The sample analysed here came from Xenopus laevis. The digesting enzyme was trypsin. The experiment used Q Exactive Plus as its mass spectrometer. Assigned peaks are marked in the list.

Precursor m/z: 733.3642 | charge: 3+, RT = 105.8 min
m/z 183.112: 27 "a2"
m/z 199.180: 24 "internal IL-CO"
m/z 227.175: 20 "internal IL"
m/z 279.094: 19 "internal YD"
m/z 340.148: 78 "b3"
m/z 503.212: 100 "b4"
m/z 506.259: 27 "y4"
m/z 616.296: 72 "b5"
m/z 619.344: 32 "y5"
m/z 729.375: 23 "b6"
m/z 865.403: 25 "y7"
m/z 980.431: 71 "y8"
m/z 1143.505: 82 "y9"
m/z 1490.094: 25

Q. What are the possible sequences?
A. [Gln->pyro-Glu]-QVEYILLNVYDMDIVMEK
Match confidence: confident, 99%
Close rivals: none found